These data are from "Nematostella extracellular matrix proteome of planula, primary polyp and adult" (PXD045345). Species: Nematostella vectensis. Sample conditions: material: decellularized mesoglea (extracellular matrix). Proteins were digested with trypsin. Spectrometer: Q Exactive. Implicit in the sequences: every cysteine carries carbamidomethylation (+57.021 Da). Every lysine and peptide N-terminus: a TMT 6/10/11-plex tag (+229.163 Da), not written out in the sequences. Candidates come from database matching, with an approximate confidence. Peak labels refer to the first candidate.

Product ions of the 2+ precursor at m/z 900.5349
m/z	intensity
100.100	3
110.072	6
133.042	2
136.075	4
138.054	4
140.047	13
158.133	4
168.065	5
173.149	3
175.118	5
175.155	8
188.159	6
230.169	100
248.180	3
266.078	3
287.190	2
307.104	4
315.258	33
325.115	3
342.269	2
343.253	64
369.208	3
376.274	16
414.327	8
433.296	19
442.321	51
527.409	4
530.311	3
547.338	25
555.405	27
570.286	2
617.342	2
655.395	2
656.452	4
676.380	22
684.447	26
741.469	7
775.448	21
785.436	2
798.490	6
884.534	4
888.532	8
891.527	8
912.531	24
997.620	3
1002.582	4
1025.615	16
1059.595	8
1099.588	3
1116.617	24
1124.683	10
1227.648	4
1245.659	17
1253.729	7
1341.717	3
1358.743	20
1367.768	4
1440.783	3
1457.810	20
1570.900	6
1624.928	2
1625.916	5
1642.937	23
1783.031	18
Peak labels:
tag ion: 230.169
a1: 315.258
b1: 343.253
y1: 376.274
a2: 414.327
y2: 433.296
b2: 442.321
a3: 527.409
y3: 547.338
b3: 555.405
a4: 656.452
y4: 676.380
b4: 684.447
b5: 741.469
y5: 775.448
b6: 798.490
a7: 884.534
y6: 888.532
prec-H2O²⁺: 891.527
b7: 912.531
a8: 997.620
y7: 1002.582
b8: 1025.615
y8: 1059.595
y9-NH3: 1099.588
y9: 1116.617
b9: 1124.683
y10-H2O: 1227.648
y10: 1245.659
b10: 1253.729
y11-NH3: 1341.717
y11: 1358.743
b11: 1367.768
y12-NH3: 1440.783
y12: 1457.810
Best hit: IVLEGGNIVENGK (90%) or IVIEGGNIVENGK (5%)
Leucine and isoleucine cannot be told apart here.
PTMs: only the fixed ones; Chemical formula: C74[13C]8H140N18[15N]2O24; Monoisotopic mass: 1799.0558 Da; Precursor mass error: -0.3 ppm; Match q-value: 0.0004; Neutral mass: 1799.055 Da; Order not fixed by the main ion series: none